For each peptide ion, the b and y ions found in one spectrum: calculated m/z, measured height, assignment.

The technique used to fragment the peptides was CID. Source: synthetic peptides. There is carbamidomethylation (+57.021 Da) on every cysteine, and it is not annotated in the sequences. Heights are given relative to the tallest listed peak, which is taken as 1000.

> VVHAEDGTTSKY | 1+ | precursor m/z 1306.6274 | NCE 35
> 407.240 30 (b4)
> 498.256 20 (y4)
> 536.283 90 (b5)
> 651.310 350 (b6)
> 656.325 280 (y6)
> 708.331 120 (b7)
> 771.352 150 (y7)
> 809.379 300 (b8)
> 900.395 150 (y8)
> 910.427 210 (b9)
> 971.432 270 (y9)
> 997.458 260 (b10)
> 1108.491 490 (y10)
> 1125.553 1000 (b11)
> 1207.559 20 (y11)

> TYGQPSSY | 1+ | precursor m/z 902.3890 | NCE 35
> 265.118 20 (b2)
> 269.113 20 (y2)
> 356.145 20 (y3)
> 450.198 110 (b4)
> 453.198 1000 (y4)
> 547.251 20 (b5)
> 581.257 30 (y5)
> 634.283 50 (b6)
> 638.278 80 (y6)
> 721.315 150 (b7)
> 801.341 10 (y7)

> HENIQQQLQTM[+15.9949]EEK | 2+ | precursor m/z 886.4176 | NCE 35
> 267.109 180 (b2)
> 276.155 120 (y2)
> 381.152 220 (b3)
> 405.198 160 (y3)
> 494.236 560 (b4)
> 496.251 60 (b8++)
> 552.233 220 (y4)
> 560.281 40 (b9++)
> 575.774 20 (y9++)
> 610.805 100 (b10++)
> 622.294 520 (b5)
> 639.803 80 (y10++)
> 653.281 740 (y5)
> 684.322 60 (b11++)
> 696.345 80 (y11++)
> 748.844 240 (b12++)
> 750.353 520 (b6)
> 753.367 80 (y12++)
> 781.340 580 (y6)
> 813.365 160 (b13++)
> 817.888 140 (y13++)
> 878.411 700 (b7)
> 894.424 280 (y7)
> 991.496 780 (b8)
> 1022.482 540 (y8)
> 1119.554 1000 (b9)
> 1150.541 660 (y9)
> 1220.602 260 (b10)
> 1278.599 600 (y10)
> 1367.637 200 (b11)
> 1391.683 360 (y11)
> 1496.680 180 (b12)
> 1505.726 680 (y12)
> 1625.722 180 (b13)
> 1634.769 60 (y13)

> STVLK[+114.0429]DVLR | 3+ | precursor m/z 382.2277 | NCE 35
> 175.119 50 (y1)
> 189.087 200 (b2)
> 194.139 20 (y3++)
> 251.653 20 (y4++)
> 288.203 580 (y2)
> 322.192 140 (b5++)
> 372.722 380 (y5++)
> 387.271 120 (y3)
> 401.239 110 (b4)
> 429.240 730 (b7++)
> 478.798 1000 (y7++)
> 502.298 410 (y4)
> 529.322 50 (y8++)
> 643.377 20 (b5)
> 744.436 30 (y5)
> 758.404 20 (b6)

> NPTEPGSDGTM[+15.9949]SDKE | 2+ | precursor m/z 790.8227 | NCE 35
> 276.155 10 (y2)
> 313.151 10 (b3)
> 442.193 140 (b4)
> 478.214 20 (y4)
> 570.230 170 (y11++)
> 625.250 20 (y5)
> 634.751 20 (y12++)
> 685.275 50 (y13++)
> 726.297 20 (y6)
> 733.801 190 (y14++)
> 783.319 50 (y7)
> 898.346 20 (y8)
> 985.378 20 (y9)
> 1042.399 20 (y10)
> 1103.431 20 (b11)
> 1139.452 1000 (y11)
> 1268.495 100 (y12)
> 1305.490 30 (b13)
> 1369.542 30 (y13)

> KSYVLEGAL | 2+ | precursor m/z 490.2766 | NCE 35
> 203.139 40 (y2)
> 216.134 20 (b2)
> 260.160 150 (y3)
> 360.700 30 (b6++)
> 379.198 40 (b3)
> 389.203 400 (y4)
> 424.729 510 (b8++)
> 478.266 420 (b4)
> 502.287 260 (y5)
> 591.350 440 (b5)
> 601.356 60 (y6)
> 720.393 390 (b6)
> 764.419 30 (y7)
> 777.414 140 (b7)
> 848.451 1000 (b8)

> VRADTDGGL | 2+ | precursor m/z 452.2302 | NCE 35
> 132.102 110 (y1)
> 189.123 180 (y2)
> 246.145 130 (y3)
> 256.177 110 (b2)
> 327.214 30 (b3)
> 329.661 20 (b6++)
> 358.172 20 (b7++)
> 361.172 70 (y4)
> 386.683 230 (b8++)
> 402.696 20 (y8++)
> 462.219 40 (y5)
> 543.289 140 (b5)
> 577.246 20 (y6)
> 648.284 130 (y7)
> 658.315 370 (b6)
> 715.337 380 (b7)
> 772.358 1000 (b8)

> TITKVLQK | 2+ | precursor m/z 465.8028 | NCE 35
> 147.113 60 (y1)
> 215.139 180 (b2)
> 244.166 10 (y4++)
> 275.171 40 (y2)
> 316.187 50 (b3)
> 358.737 380 (y6++)
> 388.255 100 (y3)
> 392.750 20 (b7++)
> 415.279 90 (y7++)
> 444.282 140 (b4)
> 487.324 110 (y4)
> 543.350 60 (b5)
> 615.419 120 (y5)
> 656.434 60 (b6)
> 716.466 1000 (y6)
> 784.493 150 (b7)

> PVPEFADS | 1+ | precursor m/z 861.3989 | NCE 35
> 423.224 20 (b4)
> 439.182 30 (y4)
> 570.292 50 (b5)
> 641.329 110 (b6)
> 665.278 1000 (y6)
> 756.356 200 (b7)
> 764.346 10 (y7)

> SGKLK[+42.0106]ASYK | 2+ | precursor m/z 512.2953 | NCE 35
> 147.113 30 (y1)
> 273.156 150 (b3)
> 310.176 120 (y2)
> 357.711 30 (b7++)
> 376.221 10 (y6++)
> 386.240 400 (b4)
> 397.208 210 (y3)
> 439.243 50 (b8++)
> 440.269 840 (y7++)
> 468.245 580 (y4)
> 556.345 270 (b5)
> 627.382 190 (b6)
> 638.351 930 (y5)
> 714.414 130 (b7)
> 751.435 1000 (y6)
> 877.478 260 (b8)
> 879.530 50 (y7)

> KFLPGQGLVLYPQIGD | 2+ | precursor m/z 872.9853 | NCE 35
> 304.150 10 (y3)
> 389.255 100 (b3)
> 432.209 10 (y4)
> 529.262 830 (y5)
> 671.388 40 (b6)
> 692.325 420 (y6)
> 721.414 50 (b13++)
> 728.409 60 (b7)
> 777.956 400 (b14++)
> 805.409 130 (y7)
> 806.466 170 (b15++)
> 841.493 100 (b8)
> 904.477 60 (y8)
> 940.561 230 (b9)
> 1053.646 430 (b10)
> 1074.583 30 (y10)
> 1216.709 1000 (b11)
> 1356.716 220 (y13)
> 1441.820 50 (b13)
> 1469.800 10 (y14)